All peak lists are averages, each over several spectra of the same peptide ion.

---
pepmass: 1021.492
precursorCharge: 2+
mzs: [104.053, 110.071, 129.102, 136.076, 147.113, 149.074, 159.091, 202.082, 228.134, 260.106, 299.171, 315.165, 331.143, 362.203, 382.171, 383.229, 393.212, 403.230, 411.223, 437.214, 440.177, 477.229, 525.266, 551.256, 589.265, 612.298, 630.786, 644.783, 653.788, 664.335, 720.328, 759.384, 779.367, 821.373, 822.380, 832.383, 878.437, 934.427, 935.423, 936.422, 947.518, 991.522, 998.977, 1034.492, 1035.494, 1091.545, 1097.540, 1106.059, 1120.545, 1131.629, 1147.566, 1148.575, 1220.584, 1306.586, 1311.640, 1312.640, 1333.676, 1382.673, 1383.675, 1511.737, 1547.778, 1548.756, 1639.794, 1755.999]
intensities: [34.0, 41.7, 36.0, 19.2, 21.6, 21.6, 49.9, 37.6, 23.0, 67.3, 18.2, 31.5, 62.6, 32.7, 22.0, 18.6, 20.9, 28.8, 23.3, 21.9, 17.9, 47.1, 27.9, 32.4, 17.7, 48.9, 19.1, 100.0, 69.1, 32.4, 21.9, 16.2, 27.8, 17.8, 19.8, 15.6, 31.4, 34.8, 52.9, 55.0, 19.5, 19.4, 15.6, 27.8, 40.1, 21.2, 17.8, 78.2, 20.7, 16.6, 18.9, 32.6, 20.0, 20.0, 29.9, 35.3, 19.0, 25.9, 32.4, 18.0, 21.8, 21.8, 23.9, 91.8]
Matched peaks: 147.113 [y1 +K]; 362.203 [y4 +GTG]; 260.106 [b2 +MQ]; 331.143 [b3 +A]; 129.102 [y1-H2O]; 1548.756 [b15-H2O]; 104.053 [imm M]; 136.076 [imm Y]; 159.091 [imm W]
Proposed sequence: MQAAGAQAYLVNTGW[+3.9949]NGTGK
Confidence: low, 60%
Alternatives: none of these (low, 40%)

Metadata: In terms of species, the sample is from Escherichia coli. Ions fragmented via HCD.